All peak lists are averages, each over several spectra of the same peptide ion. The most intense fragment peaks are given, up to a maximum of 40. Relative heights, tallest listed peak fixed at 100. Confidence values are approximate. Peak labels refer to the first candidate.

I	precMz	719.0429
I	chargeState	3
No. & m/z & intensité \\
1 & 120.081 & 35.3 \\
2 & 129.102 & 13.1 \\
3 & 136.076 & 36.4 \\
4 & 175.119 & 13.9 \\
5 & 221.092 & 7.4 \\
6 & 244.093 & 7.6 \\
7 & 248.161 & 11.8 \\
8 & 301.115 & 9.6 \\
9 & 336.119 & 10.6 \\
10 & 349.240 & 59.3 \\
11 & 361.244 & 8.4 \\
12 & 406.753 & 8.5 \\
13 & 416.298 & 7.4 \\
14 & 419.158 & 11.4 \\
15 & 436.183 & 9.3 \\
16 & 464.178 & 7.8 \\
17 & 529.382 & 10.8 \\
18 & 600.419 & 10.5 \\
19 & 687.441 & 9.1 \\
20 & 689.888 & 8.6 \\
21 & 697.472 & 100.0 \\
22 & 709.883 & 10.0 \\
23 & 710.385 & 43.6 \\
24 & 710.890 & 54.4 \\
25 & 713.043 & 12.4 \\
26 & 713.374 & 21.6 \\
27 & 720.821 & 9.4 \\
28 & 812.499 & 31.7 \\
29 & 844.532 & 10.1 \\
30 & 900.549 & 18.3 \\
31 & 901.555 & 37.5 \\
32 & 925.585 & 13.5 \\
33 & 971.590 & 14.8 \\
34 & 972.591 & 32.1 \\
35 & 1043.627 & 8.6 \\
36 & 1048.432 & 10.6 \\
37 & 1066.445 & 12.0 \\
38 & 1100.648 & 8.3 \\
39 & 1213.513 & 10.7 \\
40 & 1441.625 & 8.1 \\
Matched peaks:
175.119 → y1 +R
416.298 → y3 +IK
529.382 → y4 +L
600.419 → y5 +A
697.472 → y6 +P
349.240 → y6²⁺
812.499 → y7 +D
406.753 → y7²⁺
925.585 → y8 +L
1066.445 → b11-NH3
1213.513 → b12-NH3
1441.625 → b14-NH3
720.821 → b14-H2O²⁺
713.043 → parent-H2O³⁺
713.374 → parent-NH3³⁺
120.081 → immonium F
Candidate peptides: {"QGTDTGHLN(deam)GTFLDPALIKR": 0.90}
Theoretical neutral mass: 2154.1069 Da
Matched intensity: 48%
Backbone bonds with an ion: 7 of 19

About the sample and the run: The sample is from Escherichia coli. The data were collected using HCD fragmentation.